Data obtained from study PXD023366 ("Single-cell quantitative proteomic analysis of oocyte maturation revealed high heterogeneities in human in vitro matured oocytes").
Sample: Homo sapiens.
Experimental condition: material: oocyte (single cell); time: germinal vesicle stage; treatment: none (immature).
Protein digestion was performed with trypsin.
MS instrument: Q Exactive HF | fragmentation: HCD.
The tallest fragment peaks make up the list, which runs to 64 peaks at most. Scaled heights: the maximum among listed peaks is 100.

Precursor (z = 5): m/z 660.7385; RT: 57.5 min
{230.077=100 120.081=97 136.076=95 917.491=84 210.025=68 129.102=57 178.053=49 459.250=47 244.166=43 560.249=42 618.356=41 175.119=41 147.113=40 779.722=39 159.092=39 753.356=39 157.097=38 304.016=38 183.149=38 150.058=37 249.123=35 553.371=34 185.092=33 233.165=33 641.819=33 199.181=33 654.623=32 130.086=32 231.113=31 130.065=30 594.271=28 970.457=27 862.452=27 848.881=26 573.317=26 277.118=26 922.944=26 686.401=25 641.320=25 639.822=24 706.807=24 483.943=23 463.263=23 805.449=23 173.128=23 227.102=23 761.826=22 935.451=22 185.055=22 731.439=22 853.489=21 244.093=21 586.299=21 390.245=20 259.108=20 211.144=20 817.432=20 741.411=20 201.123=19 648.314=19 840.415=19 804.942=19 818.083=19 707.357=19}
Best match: C[+39.9949]KPPLSSPILELHSEDTLQMDGHILDSKR
Confidence in the match: 35%
Assignments: y1 at 175.119; y3 at 390.245; y8++ at 463.263; y10++ at 586.299; y5 at 618.356; y11-H2O++ at 641.320; y11-NH3++ at 641.819; b6-H2O at 648.314; y6 at 731.439; b7 at 753.356; y20+++ at 779.722; y16++ at 922.944; b17-H2O++ at 935.451